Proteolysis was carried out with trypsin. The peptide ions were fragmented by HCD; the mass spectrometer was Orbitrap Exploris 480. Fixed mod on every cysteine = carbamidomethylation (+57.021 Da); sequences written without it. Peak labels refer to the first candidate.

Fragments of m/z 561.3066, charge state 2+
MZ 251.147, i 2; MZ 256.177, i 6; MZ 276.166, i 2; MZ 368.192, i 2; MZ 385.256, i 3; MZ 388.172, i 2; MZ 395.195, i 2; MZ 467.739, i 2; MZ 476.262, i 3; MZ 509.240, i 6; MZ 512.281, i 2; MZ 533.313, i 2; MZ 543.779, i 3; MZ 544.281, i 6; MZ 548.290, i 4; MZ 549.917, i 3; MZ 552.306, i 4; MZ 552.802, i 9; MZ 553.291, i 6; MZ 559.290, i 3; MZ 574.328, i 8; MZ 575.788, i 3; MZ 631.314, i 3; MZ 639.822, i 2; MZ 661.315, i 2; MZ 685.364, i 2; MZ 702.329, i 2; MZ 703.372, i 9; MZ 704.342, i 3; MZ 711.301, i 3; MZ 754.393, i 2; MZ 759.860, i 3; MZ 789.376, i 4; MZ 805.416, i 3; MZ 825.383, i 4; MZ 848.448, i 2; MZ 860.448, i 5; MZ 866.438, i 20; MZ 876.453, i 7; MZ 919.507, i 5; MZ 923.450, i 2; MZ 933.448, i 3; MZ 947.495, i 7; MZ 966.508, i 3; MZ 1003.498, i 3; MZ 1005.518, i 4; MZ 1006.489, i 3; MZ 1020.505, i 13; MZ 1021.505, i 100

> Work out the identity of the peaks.
866.44: y_8; 552.80: parent-NH3(2+); 703.37: y_7; 574.33: y_6; 947.50: b_9; 876.45: b_8; 256.18: b_2; 552.31: parent-H2O(2+); 548.29: b_4; 1005.52: y_9-NH3; 805.42: b_7; 685.36: y_7-H2O

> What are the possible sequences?
VRYESLGAAR
How sure: near certain, 99%

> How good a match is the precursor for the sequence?
Taking 561.3067 as the calculated m/z, the error equals -0.2 ppm.

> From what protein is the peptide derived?
3-hydroxyacyl-CoA dehydrogenase (MXAN_5136, Q1D233), residues 324 to 333.

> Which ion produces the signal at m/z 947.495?
The annotation at m/z 947.495 is b_9, which stands for the first 9 residues (VRYESLGAA), charge 1+.